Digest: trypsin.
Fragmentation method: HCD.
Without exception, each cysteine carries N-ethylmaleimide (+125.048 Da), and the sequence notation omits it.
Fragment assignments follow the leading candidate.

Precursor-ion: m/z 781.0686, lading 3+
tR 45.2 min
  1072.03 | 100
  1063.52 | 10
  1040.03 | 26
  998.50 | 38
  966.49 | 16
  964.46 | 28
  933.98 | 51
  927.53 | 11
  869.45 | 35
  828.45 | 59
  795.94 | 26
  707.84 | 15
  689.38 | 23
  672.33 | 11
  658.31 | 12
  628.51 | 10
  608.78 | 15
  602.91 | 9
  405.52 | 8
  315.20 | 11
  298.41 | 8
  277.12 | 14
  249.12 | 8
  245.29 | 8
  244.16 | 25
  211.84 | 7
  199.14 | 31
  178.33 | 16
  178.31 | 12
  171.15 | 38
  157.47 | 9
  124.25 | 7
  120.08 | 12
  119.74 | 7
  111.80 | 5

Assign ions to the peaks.
1072.03 y21(2+)
828.45 y9
933.98 y19(2+)
998.50 y20(2+)
171.15 a2
869.45 y18(2+)
199.14 b2
964.46 b8
795.94 y17(2+)
1040.03 y21-CH4SO(2+)
244.16 y2
689.38 y15(2+)
707.84 b13(2+)
277.12 int. FE
120.08 imm. F
672.33 b12(2+)
927.53 y10
315.20 y3
1063.52 y21-NH3(2+)

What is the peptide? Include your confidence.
{"VVFEEM[Oxidation]GRPPANAVGTGAQVAPK": 0.99}

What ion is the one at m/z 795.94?
m/z 795.94 is labelled y17(2+), which refers to the last 17 residues (GRPPANAVGTGAQVAPK), charge 2+.

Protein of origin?
RHTO0S08e00386g1_1 (RHTO0S_08e00386g, A0A061B8X6, Rhodotorula toruloides), residues 698 to 720; number of other genes with the same peptide: 1.